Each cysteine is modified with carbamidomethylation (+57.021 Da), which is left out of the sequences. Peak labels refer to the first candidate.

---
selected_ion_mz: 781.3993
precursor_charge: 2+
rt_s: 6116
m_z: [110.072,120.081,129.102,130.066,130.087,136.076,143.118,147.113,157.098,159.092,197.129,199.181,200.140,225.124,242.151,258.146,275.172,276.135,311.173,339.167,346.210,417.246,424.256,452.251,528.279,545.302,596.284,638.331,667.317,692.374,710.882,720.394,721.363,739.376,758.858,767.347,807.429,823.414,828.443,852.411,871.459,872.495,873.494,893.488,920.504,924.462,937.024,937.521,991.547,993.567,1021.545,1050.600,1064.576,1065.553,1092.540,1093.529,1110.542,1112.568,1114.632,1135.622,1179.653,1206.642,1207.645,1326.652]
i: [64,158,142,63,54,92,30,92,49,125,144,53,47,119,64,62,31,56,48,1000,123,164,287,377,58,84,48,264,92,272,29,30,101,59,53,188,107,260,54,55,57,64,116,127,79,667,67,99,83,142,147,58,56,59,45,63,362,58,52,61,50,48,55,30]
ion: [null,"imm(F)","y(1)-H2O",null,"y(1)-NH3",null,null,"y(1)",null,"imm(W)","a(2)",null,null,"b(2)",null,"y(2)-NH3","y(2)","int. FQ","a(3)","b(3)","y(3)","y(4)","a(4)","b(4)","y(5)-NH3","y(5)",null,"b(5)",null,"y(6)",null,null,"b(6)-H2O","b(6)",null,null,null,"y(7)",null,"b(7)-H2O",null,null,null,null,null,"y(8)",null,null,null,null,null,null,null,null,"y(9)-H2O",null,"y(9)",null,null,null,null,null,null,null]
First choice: (pyro)-QINLWTMFQAAQK, very high, 99%
Modified residues: cyclisation to pyroglutamate on the N-terminus
Protein: AT-rich interactive domain-containing protein 5B (ARID5B, Q14865)
Residues: 349-361
Protein's organism: Homo sapiens
Measured neutral mass: 1560.784 Da

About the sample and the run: organism=Homo sapiens. Sample details: strain: U2OS; treatment: hydroxyurea; time: 2 h; extract: His10-SUMO-2 conjugate purification (denaturing). Digestion of the proteins employed trypsin. Peptides were fragmented with HCD.